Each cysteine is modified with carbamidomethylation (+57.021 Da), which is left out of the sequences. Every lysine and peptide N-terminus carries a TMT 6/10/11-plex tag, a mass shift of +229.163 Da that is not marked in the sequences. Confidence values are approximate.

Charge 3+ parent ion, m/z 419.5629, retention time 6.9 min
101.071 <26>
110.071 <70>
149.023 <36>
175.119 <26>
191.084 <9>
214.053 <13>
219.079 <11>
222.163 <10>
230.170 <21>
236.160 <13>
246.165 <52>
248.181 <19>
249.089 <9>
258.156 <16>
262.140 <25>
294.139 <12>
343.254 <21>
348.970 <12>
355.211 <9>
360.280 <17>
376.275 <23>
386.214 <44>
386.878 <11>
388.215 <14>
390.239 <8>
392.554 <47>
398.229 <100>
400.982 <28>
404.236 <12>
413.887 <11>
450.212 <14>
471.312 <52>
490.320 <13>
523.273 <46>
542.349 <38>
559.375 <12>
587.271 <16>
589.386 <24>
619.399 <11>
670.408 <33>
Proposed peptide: LQAQHQM[Oxidation]R 99%
Chemical formula: C49[13C]4H90N17[15N]O15S
Precursor mass error: +0.8 ppm
Explained intensity: 59%
Bond coverage: 6 of 7
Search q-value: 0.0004
Measured neutral mass: 1255.667 Da
Specificity: one end was not made by the enzyme
Order taken from the database: Q6-M7
Fragment annotation: {"398.229": "prec-CH4SO³⁺", "110.071": "immonium H", "471.312": "b2", "523.273": "y4-CH4SO", "386.214": "y3-CH4SO", "542.349": "b3", "670.408": "b4", "101.071": "immonium Q", "175.119": "y1", "262.140": "y4-CH4SO²⁺", "230.170": "whole tag", "343.254": "b1", "587.271": "y4", "258.156": "y2-CH4SO", "450.212": "y3", "404.236": "b5²⁺", "294.139": "y4²⁺", "413.887": "prec-NH3³⁺"}

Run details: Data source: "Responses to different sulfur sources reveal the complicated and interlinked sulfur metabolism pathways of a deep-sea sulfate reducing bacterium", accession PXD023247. The sample was prepared from Oceanidesulfovibrio marinus. The sample: run type: fraction series; strain: CS1; material: cells. Digestion: trypsin. Instrument used: Q Exactive Plus. Fragmentation used: HCD.